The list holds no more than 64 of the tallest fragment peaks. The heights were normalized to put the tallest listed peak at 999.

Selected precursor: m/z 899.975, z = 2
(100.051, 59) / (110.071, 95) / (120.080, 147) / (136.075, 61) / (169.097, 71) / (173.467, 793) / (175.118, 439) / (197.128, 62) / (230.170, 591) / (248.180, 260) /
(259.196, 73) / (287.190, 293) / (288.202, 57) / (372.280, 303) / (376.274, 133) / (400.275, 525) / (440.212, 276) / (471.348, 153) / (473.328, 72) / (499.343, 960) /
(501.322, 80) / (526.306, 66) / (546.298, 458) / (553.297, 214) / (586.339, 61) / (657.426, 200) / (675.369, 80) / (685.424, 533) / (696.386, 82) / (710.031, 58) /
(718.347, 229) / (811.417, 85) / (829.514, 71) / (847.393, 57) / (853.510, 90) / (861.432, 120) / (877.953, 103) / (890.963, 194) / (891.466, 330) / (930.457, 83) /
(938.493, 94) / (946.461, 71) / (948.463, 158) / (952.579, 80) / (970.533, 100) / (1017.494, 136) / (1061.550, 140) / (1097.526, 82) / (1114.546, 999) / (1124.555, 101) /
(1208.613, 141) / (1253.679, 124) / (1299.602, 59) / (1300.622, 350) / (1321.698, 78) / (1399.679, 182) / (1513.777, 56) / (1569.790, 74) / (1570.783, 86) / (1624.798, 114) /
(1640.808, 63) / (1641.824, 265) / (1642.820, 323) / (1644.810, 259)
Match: [TMT6plex]-GLVWPAVEGDTVGNR
Conf.: fairly confident
PTMs: a TMT 6/10/11-plex tag on the N-terminus
Share of listed intensity explained: 57%
Precursor neutral mass: 1797.935 Da
Order not fixed by the main ion series: G9-D10, T11-N14
Peak annotations: y11 (1114.546), b3 (499.343), intact tag (230.170), b4 (685.424), b2 (400.275), y5 (546.298), y1 (175.118), y12 (1300.622), precursor-NH3 2+ (891.466), a2 (372.280), b1 (287.190), y7 (718.347), a4 (657.426), y13 (1399.679), a3 (471.348), y10 (1017.494), b10 (1253.679), b6 (853.510), y11-NH3 (1097.526), b7 (952.579), a1 (259.196), internal PA (169.097), y9 (946.461), y8 (847.393)

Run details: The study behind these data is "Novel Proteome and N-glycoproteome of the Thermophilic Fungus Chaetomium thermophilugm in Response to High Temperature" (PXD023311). Taxon: Thermochaetoides thermophila. Recorded for this sample: strain: CGMCC 3.17990; material: mycelium; medium: CCM medium; time: 3 days growth; temperature: 30, 50 and 55 °C mixed in one TMT set; fraction: 4. Digestion of the proteins employed trypsin. The spectra come from Q Exactive Plus, and fragmentation was by HCD.